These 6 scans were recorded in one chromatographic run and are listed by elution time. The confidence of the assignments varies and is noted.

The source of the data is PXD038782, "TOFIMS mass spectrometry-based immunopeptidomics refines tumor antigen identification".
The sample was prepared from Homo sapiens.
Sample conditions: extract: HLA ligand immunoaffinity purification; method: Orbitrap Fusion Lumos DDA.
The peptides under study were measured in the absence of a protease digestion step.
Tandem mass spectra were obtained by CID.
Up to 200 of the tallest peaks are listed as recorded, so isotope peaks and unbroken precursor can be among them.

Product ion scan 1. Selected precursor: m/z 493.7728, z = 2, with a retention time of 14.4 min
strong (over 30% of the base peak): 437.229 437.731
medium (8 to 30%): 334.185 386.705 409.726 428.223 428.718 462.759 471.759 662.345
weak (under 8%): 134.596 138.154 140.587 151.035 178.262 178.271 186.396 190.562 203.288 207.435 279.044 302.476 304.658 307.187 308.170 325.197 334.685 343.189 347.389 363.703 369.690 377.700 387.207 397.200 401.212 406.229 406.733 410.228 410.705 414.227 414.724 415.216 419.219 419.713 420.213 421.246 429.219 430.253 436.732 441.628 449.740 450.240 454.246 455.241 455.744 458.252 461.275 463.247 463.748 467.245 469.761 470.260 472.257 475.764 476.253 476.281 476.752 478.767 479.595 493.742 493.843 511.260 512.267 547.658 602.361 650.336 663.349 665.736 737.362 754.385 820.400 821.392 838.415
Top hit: RPAADTRSI
How sure: medium
Next best: RPAADRTSI (very low)
The peaks leave doubt about the order of one residue pair.
Interpreted peaks for the first candidate:
428.223 → b8++
662.345 → y6+
476.281 → y4+
511.260 → b5+
663.349 → y6+ isotope
307.187 → b3-H2O+
419.219 → b8-H2O++
838.415 → b8-NH3+
419.713 → b8-NH3++
325.197 → b3+
512.267 → b5+ isotope
308.170 → b3-NH3+
420.213 → b8-NH3++ isotope

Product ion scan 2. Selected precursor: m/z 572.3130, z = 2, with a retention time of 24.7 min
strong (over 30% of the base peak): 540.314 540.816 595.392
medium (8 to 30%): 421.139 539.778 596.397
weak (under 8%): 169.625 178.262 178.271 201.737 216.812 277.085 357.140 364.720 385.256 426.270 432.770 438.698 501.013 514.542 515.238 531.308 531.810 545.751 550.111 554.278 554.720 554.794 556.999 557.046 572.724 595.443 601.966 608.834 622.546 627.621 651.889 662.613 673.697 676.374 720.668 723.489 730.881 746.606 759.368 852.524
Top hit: SGM[Oxidation]EKPLPLR
How sure: fairly high
Next best: none
Calculated monoisotopic mass: 1142.6118 Da
Precursor error: -0.3 ppm
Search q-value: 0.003
Residues whose order the peaks leave open: S1-M3, P6-L7, P8-R10
Interpreted peaks:
540.314 → parent-CH4SO++
540.816 → parent-CH4SO++ isotope
595.392 → y5+
596.397 → y5+ isotope
421.139 → b4+
723.489 → y6+
385.256 → y3+
852.524 → y7+
357.140 → b4-CH4SO+
759.368 → b7+

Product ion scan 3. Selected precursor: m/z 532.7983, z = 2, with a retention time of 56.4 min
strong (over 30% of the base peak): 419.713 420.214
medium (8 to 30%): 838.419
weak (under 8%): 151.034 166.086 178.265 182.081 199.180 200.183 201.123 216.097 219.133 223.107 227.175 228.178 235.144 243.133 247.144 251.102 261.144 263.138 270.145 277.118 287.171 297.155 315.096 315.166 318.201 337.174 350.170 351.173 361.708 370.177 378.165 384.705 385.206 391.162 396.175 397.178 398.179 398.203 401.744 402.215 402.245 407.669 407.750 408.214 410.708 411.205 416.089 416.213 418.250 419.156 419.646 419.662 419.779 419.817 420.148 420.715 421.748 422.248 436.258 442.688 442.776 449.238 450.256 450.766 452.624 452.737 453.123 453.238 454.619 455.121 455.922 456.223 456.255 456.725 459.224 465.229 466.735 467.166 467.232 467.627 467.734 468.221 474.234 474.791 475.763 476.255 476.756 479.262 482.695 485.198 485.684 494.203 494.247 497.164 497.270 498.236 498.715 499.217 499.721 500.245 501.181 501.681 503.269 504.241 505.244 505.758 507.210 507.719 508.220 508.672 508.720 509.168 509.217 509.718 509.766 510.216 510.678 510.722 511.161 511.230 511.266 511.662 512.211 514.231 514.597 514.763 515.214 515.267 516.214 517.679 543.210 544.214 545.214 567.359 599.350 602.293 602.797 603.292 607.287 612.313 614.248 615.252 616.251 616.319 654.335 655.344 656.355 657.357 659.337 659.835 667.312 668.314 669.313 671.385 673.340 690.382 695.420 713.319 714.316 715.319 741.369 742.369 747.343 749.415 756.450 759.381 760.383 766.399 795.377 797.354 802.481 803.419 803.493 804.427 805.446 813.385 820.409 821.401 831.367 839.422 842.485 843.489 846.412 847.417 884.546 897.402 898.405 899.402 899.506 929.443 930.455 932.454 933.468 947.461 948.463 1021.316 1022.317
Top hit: LLPSRQFGF
How sure: fairly high
Next best: none
Calculated monoisotopic mass: 1063.5815 Da
Precursor error: +0.5 ppm
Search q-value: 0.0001
Residues whose order the peaks leave open: none
Interpreted peaks:
419.713 → y7++
838.419 → y7+
839.422 → y7+ isotope
227.175 → b2+
199.180 → a2+
842.485 → b7+
223.107 → y2+
741.369 → y6+
410.708 → y7-H2O++
695.420 → b6+
476.255 → y8++
450.256 → b8++
166.086 → y1+
843.489 → b7+ isotope
899.506 → b8+
421.748 → b7++
228.178 → b2+ isotope
370.177 → y3+
654.335 → y5+
422.248 → b7++ isotope
616.319 → internal PSRQF
742.369 → y6+ isotope
820.409 → y7-H2O+
498.236 → y4+
200.183 → a2+ isotope
673.340 → internal PSRQFG
567.359 → b5+
821.401 → y7-NH3+
655.344 → y5+ isotope
476.756 → y8++ isotope
Probably mixed in: SYVVAM[Oxidation]ETF/2 at m/z 531.74, with b2+ 251.102, b3+ 350.170, y3+ 396.175, b4+ 449.238, y4+ 543.210, y5+ 614.248, b6+ 667.312, y6+ 713.319, b8+ 897.402

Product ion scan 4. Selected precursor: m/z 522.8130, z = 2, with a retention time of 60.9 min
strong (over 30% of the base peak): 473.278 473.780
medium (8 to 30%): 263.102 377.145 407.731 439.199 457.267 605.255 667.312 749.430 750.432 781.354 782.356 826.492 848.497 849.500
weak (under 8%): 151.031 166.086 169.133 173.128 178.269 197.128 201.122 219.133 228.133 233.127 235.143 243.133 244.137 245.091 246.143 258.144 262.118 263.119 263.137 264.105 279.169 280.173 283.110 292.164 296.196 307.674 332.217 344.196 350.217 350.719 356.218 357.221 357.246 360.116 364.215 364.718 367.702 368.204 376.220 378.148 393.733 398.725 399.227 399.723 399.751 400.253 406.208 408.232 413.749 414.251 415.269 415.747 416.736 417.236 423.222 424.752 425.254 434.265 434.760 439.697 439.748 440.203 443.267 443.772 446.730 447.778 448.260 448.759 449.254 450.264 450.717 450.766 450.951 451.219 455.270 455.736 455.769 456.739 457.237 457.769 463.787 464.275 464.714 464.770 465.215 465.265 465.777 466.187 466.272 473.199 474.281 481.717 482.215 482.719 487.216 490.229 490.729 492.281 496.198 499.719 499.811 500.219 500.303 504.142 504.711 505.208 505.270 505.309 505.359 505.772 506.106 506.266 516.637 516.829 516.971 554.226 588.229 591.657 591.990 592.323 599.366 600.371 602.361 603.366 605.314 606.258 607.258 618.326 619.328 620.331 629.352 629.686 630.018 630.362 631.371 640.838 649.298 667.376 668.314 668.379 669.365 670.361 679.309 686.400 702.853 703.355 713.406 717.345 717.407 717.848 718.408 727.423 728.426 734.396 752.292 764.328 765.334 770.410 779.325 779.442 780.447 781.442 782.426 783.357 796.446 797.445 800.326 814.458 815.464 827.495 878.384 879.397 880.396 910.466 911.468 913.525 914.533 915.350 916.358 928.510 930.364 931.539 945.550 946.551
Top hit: VPVFRNLSL
How sure: high
Next best: none
Calculated monoisotopic mass: 1043.6128 Da
Precursor error: -1.3 ppm
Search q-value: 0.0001
Residues whose order the peaks leave open: none
Interpreted peaks:
473.278 → y8++
473.780 → y8++ isotope
848.497 → y7+
749.430 → y6+
826.492 → b7+
849.500 → y7+ isotope
457.267 → b8++
750.432 → y6+ isotope
219.133 → y2+
945.550 → y8+
448.260 → b8-H2O++
602.361 → y5+
197.128 → b2+
443.267 → b4+
827.495 → b7+ isotope
169.133 → a2+
448.759 → b8-H2O++ isotope
413.749 → b7++
424.752 → y7++
464.275 → y8-H2O++
913.525 → b8+
457.769 → b8++ isotope
464.770 → y8-NH3++
296.196 → b3+
946.551 → y8+ isotope
727.423 → internal PVFRNL
599.366 → b5+
728.426 → internal PVFRNL isotope
914.533 → b8+ isotope
425.254 → y7++ isotope
415.269 → a4+
474.281 → y8++ 2nd isotope
603.366 → y5+ isotope
344.196 → internal PVF
201.122 → y2-H2O+
228.133 → internal NL
414.251 → b7++ isotope
600.371 → b5+ isotope
415.747 → y7-H2O++
332.217 → y3+
713.406 → b6+

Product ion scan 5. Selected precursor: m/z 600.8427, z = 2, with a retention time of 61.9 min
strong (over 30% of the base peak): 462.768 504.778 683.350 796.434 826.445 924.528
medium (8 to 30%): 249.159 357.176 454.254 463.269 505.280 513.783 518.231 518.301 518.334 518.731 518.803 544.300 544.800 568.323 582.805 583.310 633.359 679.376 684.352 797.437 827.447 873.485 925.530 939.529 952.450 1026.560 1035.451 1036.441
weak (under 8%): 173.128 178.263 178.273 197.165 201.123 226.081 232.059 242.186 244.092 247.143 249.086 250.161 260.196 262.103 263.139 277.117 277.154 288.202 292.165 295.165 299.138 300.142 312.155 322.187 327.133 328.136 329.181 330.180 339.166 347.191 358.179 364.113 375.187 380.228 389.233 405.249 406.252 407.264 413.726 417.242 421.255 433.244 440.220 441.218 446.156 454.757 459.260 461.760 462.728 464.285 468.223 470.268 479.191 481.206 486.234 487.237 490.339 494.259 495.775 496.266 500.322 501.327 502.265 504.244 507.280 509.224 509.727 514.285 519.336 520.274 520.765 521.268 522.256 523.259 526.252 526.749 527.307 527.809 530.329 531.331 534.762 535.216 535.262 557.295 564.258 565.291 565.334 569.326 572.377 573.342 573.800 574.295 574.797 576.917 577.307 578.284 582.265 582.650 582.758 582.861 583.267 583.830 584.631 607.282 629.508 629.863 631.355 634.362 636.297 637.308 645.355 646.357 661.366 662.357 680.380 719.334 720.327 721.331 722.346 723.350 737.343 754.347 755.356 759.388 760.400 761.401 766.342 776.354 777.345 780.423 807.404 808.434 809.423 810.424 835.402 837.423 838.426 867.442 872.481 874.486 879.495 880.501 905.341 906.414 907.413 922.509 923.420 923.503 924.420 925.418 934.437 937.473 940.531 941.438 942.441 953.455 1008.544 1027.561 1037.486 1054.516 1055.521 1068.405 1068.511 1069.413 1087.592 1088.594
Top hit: IYKIDFVRF
How sure: high
Next best: none
Calculated monoisotopic mass: 1199.6703 Da
Precursor error: +0.5 ppm
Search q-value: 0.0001
Residues whose order the peaks leave open: none
Interpreted peaks:
796.434 → y6+
462.768 → y7++
683.350 → y5+
924.528 → y7+
568.323 → y4+
544.300 → y8++
797.437 → y6+ isotope
518.334 → b4+
463.269 → y7++ isotope
518.301 → b8++
684.352 → y5+ isotope
633.359 → b5+
249.159 → a2+
925.530 → y7+ isotope
544.800 → y8++ isotope
454.254 → y7-NH3++
518.803 → b8++ isotope
405.249 → b3+
500.322 → b4-H2O+
277.154 → b2+
322.187 → y2+
421.255 → y3+
569.326 → y4+ isotope
879.495 → b7+
519.336 → b4+ isotope
292.165 → internal YK
780.423 → b6+
454.757 → y7-NH3++ isotope
634.362 → b5+ isotope
880.501 → b7+ isotope
501.327 → b4-H2O+ isotope
1088.594 → y8+ isotope
247.143 → internal FV
1087.592 → y8+
406.252 → b3+ isotope
242.186 → internal KI
250.161 → a2+ isotope
490.339 → a4+
520.274 → internal YKID
Probably mixed in: SSSLFNTGFLK/2 at m/z 600.82, with y2+ 260.196, b3+ 262.103, b4+ 375.187, y3+ 407.264, y4+ 464.285, b5+ 522.256, y5+ 565.334, b6+ 636.297, y6+ 679.376, b7+ 737.343, y7+ 826.445, y8+ 939.529, b9+ 941.438, y9+ 1026.560, b10+ 1054.516

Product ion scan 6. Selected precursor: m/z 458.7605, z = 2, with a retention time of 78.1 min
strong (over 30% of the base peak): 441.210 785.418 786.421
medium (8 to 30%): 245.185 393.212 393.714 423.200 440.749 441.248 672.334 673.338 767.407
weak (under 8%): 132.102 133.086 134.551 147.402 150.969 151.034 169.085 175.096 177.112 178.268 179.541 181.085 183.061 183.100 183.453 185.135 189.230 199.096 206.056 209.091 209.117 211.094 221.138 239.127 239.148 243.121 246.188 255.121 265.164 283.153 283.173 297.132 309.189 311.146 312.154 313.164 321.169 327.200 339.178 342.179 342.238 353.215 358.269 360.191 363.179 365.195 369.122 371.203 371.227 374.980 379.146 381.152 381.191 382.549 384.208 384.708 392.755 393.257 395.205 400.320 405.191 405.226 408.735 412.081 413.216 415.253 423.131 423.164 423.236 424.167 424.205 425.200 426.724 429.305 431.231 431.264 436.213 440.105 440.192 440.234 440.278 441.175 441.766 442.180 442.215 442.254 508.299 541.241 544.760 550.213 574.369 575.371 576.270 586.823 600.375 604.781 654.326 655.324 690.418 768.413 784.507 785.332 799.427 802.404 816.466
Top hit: EPFGGAIII
How sure: medium
Next best: EVEKWLL (very low)
Another sequence also explains some of the peaks.
Interpreted peaks for the first candidate:
785.418 → b8+
786.421 → b8+ isotope
672.334 → b7+
245.185 → y2+
673.338 → b7+ isotope
767.407 → b8-H2O+
132.102 → y1+
768.413 → b8-H2O+ isotope
541.241 → b6-H2O+
654.326 → b7-H2O+
429.305 → y4+
690.418 → y7+
358.269 → y3+
209.091 → b2-H2O+
246.188 → y2+ isotope